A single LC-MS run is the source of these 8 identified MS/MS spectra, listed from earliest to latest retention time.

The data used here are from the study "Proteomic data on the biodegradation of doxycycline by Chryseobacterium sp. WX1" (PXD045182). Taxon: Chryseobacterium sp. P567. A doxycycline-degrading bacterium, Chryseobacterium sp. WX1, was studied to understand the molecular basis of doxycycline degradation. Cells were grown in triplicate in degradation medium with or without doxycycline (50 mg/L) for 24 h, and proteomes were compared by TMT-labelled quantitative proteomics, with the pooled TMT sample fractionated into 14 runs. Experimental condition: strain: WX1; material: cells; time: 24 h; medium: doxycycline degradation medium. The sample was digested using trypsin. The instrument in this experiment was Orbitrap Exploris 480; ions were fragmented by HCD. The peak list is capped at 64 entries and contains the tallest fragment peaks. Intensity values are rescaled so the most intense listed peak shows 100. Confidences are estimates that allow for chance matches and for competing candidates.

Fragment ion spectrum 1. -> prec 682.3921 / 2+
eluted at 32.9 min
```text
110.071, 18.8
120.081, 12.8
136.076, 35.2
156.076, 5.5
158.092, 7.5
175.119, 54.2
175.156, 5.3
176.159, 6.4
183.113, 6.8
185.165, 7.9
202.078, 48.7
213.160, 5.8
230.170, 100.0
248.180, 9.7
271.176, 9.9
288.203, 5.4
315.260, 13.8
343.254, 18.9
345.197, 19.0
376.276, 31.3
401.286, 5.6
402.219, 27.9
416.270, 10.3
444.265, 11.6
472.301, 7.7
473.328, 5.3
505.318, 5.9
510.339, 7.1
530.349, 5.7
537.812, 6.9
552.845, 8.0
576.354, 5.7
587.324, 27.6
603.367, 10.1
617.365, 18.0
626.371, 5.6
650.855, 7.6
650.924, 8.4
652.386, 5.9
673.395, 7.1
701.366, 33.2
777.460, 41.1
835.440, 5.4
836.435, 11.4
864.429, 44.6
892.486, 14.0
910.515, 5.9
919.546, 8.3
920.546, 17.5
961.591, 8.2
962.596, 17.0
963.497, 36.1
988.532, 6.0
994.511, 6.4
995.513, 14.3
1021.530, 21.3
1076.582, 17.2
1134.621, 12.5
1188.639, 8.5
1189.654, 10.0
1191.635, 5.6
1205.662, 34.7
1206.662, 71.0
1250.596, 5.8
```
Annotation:
136.076 imm. Y
158.092 y1-17
175.119 y1
230.170 intact tag
271.176 y2-17
288.203 y2
315.260 a1
343.254 b1
401.286 y3
472.301 b2
587.324 b3
701.366 b4
777.460 y6
836.435 a5
864.429 b5
892.486 y7
963.497 b6
1021.530 y8
1076.582 b7
1189.654 b8
Putative peptide: (tmt)-IEDNYVILR (confidence 99%)
Mass error: -1.0 ppm

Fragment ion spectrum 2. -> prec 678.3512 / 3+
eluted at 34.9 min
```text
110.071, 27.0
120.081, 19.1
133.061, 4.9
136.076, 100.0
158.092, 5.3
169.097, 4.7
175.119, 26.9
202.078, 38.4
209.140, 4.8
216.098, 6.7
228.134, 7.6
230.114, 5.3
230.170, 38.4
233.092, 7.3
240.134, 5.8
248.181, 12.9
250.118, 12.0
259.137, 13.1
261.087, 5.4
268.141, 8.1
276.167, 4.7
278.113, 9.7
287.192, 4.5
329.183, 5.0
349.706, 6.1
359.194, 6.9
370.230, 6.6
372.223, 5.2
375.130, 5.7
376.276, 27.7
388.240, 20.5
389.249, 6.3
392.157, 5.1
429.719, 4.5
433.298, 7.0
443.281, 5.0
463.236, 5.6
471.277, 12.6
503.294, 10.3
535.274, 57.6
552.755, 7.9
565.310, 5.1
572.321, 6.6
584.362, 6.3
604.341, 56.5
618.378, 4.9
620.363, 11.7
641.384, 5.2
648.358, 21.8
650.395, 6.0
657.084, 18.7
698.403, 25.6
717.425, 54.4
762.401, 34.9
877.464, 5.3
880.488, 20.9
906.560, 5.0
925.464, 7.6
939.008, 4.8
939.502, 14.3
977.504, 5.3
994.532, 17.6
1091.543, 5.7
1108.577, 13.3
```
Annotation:
136.076 imm. Y
158.092 y1-17
175.119 y1
216.098 int(TN)
228.134 int(IN)
230.170 intact tag
250.118 int(NY-28)
259.137 y2-17
276.167 y2
278.113 int(NY)
287.192 b1
329.183 int(ITN)
370.230 b2-18
372.223 y3-17
388.240 b2
389.249 y3
392.157 int(NYN)
471.277 b3-64
503.294 y4
535.274 b3
584.362 b4-64
604.341 y5
620.363 a4
648.358 b4
698.403 b5-64
717.425 y6
762.401 b5
880.488 y7
925.464 b6
977.504 y8-17
994.532 y8
1091.543 y9-17
1108.577 y9
Putative peptide: (tmt)-GTM(ox)INYNNYITNLTR (confidence 99%)
Mass error: +3.3 ppm

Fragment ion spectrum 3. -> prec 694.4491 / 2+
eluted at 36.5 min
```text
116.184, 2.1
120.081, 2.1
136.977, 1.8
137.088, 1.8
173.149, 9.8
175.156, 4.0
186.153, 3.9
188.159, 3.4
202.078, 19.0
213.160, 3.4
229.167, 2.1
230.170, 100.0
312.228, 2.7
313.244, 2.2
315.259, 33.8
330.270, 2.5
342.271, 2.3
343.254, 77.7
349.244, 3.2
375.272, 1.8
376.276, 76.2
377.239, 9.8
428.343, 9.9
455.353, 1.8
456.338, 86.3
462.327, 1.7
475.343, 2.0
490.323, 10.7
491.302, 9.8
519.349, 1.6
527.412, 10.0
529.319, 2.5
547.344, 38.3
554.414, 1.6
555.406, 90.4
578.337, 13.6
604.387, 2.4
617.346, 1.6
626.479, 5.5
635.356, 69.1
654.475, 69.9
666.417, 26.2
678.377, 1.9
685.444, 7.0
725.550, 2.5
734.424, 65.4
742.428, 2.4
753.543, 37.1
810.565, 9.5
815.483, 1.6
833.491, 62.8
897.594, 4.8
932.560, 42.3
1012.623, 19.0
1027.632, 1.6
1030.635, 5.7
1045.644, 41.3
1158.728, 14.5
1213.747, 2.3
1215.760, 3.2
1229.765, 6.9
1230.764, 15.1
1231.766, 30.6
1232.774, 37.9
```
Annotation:
213.160 int(LV)
230.170 intact tag
312.228 int(LVV)
315.259 a1
343.254 b1
376.276 y1
428.343 a2
456.338 b2
491.302 y2
527.412 a3
555.406 b3
578.337 y3
617.346 y4-18
626.479 a4
635.356 y4
654.475 b4
685.444 p-18(2+)
725.550 a5
734.424 y5
753.543 b5
810.565 b6
815.483 y6-18
833.491 y6
897.594 b7
932.560 y7
1012.623 b8
1027.632 y8-18
1045.644 y8
Putative peptide: (tmt)-LLVVVGSDK(tmt) (confidence 99%)
Mass error: -1.1 ppm

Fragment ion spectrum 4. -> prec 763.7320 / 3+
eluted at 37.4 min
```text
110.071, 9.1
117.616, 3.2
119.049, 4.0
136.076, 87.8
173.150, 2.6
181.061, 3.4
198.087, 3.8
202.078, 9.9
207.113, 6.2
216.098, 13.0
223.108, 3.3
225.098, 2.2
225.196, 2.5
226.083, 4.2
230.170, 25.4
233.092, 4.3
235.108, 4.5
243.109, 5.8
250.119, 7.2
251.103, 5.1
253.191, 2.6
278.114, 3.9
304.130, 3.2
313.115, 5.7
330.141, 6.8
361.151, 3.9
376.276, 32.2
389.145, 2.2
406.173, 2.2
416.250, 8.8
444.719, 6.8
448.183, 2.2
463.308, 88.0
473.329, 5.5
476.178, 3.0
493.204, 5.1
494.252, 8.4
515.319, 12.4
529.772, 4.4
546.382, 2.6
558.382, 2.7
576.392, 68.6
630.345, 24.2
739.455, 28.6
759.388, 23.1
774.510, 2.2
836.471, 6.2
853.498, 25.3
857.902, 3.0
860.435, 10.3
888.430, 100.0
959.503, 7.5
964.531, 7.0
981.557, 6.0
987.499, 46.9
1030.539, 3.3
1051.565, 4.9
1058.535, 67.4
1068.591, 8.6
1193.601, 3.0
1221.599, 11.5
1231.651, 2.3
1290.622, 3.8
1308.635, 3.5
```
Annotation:
136.076 imm. Y
198.087 int(SQ-18)
207.113 int(AY-28)
216.098 int(SQ)
223.108 int(YS-28)
230.170 intact tag
233.092 int(YS-18)
235.108 int(AY)
243.109 int(QN)
250.119 int(NY-28)
251.103 int(YS)
278.114 int(NY)
330.141 int(SQN)
376.276 y1
406.173 int(QNY)
416.250 b1
463.308 y2
493.204 int(YSQN)
515.319 b2
558.382 y3-18
576.392 y3
630.345 b3
739.455 y4
759.388 b4
836.471 y5-17
853.498 y5
860.435 a5
888.430 b5
959.503 a6
964.531 y6-17
981.557 y6
987.499 b6
1030.539 a7
1051.565 y7-17
1058.535 b7
1068.591 y7
1193.601 a8
1221.599 b8
1231.651 y8
1290.622 b9-18
1308.635 b9
Putative peptide: (tmt)-WVDEEVAYSQNYLSK(tmt) (confidence 99%)
Mass error: +0.5 ppm

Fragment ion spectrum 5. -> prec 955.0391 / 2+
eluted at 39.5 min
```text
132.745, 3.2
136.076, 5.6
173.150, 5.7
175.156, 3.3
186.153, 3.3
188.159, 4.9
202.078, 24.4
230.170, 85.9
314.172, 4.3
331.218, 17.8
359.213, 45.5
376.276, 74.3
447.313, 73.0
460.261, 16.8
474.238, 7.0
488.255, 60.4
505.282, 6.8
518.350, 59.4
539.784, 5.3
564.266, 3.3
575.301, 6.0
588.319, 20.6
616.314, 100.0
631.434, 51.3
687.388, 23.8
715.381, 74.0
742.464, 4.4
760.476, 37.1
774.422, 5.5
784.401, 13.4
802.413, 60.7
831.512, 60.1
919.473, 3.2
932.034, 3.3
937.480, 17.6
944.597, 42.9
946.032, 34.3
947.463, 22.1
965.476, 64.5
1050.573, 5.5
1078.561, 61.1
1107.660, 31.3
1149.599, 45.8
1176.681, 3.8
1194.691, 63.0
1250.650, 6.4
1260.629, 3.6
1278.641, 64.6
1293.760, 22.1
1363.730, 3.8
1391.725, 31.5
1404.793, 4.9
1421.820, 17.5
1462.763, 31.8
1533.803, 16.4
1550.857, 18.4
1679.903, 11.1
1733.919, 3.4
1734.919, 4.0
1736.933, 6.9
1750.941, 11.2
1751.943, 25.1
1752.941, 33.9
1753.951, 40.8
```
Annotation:
136.076 imm. Y
230.170 intact tag
314.172 int(LAE)
331.218 a1
359.213 b1
376.276 y1
447.313 y2
460.261 a2
488.255 b2
518.350 y3
588.319 a3
616.314 b3
631.434 y4
687.388 a4
715.381 b4
742.464 y5-18
760.476 y5
774.422 a5
784.401 b5-18
802.413 b5
831.512 y6
937.480 a6
944.597 y7
946.032 p-18(2+)
947.463 b6-18
965.476 b6
1050.573 a7
1078.561 b7
1107.660 y8
1149.599 b8
1176.681 y9-18
1194.691 y9
1250.650 a9
1260.629 b9-18
1278.641 b9
1293.760 y10
1363.730 a10
1391.725 b10
1404.793 y11-17
1421.820 y11
1462.763 b11
1533.803 b12
1550.857 y12
Putative peptide: (tmt)-EEQVSYLAELAAK(tmt) (confidence 99%)
Mass error: +1.4 ppm

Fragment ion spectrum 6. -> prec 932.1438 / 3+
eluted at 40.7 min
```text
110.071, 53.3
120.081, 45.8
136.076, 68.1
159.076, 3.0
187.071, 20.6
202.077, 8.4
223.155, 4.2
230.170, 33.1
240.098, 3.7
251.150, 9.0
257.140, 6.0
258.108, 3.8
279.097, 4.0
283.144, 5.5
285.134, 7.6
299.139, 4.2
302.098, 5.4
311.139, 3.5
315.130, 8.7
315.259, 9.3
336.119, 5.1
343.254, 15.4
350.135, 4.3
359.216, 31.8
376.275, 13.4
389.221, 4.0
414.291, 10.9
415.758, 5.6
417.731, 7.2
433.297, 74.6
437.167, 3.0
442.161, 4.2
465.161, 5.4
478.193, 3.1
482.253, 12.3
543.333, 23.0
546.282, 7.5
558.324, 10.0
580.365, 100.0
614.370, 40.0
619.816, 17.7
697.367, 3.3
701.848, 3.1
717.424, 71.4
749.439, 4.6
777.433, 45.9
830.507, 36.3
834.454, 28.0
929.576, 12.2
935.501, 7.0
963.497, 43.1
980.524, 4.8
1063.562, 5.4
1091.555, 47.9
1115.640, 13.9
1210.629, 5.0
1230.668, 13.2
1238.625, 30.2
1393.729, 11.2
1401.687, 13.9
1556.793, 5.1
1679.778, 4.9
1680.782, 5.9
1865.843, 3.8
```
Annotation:
110.071 imm. H
120.081 imm. F
136.076 imm. Y
159.076 int(GE-28)
187.071 int(GE)
223.155 int(LH-28)
230.170 intact tag
240.098 int(EQ-18)
251.150 int(LH)
257.140 int(HF-28)
258.108 int(EQ)
279.097 int(YD)
283.144 int(FY-28)
285.134 int(HF)
302.098 int(DGE)
311.139 int(FY)
315.130 int(GEQ)
315.259 a1
336.119 int(YDG)
343.254 b1
350.135 int(YGE)
359.216 y4(2+)
376.275 y1
414.291 b2
415.758 y5(2+)
433.297 y2
442.161 int(YYD)
465.161 int(YDGE)
478.193 int(YGEQ)
543.333 b3
558.324 y8(2+)
580.365 y3
614.370 b4
697.367 y10(2+)
717.424 y4
749.439 a5
777.433 b5
830.507 y5
834.454 b6
929.576 y6
935.501 a7
963.497 b7
1063.562 a8
1091.555 b8
1115.640 y8
1210.629 a9
1230.668 y9
1238.625 b9
1393.729 y10
1401.687 b10
1556.793 y11
1679.778 b12
1680.782 b12+i
1865.843 b14
Putative peptide: (tmt)-IAEAYGEQFYYDGEVLHFGK(tmt) (confidence 99%)
Mass error: +1.4 ppm

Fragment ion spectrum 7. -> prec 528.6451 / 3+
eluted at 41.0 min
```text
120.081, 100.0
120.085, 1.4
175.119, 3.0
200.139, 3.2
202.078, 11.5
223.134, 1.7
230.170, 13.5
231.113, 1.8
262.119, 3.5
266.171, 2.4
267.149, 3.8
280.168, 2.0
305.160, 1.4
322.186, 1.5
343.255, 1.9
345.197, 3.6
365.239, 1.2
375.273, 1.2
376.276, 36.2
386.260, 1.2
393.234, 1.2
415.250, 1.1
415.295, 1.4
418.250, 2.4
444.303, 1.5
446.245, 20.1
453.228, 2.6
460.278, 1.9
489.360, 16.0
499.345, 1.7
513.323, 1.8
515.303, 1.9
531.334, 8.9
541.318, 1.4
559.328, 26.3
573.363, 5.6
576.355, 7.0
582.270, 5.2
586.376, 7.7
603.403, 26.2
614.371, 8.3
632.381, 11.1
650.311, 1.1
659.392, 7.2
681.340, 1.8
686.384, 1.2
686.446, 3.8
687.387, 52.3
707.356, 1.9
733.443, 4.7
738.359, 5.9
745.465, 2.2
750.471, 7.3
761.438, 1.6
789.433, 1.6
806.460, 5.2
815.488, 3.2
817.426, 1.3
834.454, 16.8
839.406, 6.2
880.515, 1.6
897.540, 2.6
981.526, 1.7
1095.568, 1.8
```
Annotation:
120.081 imm. F
230.170 intact tag
262.119 int(FN)
345.197 b1
376.276 y1
418.250 a2
446.245 b2
489.360 y2
531.334 a3
541.318 b3-18
559.328 b3
586.376 y3-17
603.403 y3
659.392 a4
687.387 b4
733.443 y4-17
750.471 y4
806.460 a5
817.426 b5-17
834.454 b5
880.515 y5-17
897.540 y5
981.526 b6
1095.568 b7
Putative peptide: (tmt)-DTLQFFNIK(tmt) (confidence 99%)
Mass error: +0.6 ppm

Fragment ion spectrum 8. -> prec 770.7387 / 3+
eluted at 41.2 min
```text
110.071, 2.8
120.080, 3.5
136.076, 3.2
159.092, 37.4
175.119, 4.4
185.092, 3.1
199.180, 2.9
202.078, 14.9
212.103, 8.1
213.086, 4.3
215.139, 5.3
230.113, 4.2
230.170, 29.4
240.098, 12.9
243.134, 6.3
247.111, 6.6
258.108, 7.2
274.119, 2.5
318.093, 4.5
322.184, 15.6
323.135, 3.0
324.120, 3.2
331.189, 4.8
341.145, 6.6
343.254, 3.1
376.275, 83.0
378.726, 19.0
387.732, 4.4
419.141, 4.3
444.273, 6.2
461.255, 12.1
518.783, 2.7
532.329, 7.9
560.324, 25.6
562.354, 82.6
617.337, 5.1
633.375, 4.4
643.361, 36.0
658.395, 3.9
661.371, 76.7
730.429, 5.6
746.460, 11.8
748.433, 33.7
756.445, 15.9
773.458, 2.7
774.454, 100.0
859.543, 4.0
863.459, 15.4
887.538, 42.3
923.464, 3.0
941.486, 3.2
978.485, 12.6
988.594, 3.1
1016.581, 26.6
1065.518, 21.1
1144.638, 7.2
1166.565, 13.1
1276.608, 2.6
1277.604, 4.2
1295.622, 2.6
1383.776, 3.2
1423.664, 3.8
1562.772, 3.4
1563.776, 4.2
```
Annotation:
159.092 imm. W
212.103 int(QT-18)
215.139 int(TL)
230.113 int(QT)
230.170 intact tag
240.098 int(EQ-18)
243.134 int(IE)
258.108 int(EQ)
318.093 int(SDD)
376.275 y1
419.141 int(TSDD)
461.255 b3
532.329 a4
560.324 b4
562.354 y2
633.375 a5
643.361 b5-18
661.371 b5
746.460 a6
748.433 y3
756.445 b6-18
774.454 b6
859.543 a7
863.459 y4
887.538 b7
978.485 y5
1016.581 b8
1065.518 y6
1144.638 b9
1166.565 y7
1276.608 y8-18
1277.604 y8-17
1423.664 y9
1562.772 b13
1563.776 b13+i
Putative peptide: (tmt)-GSSVTLIEQTSDDWWK(tmt) (confidence 99%)
Mass error: -0.1 ppm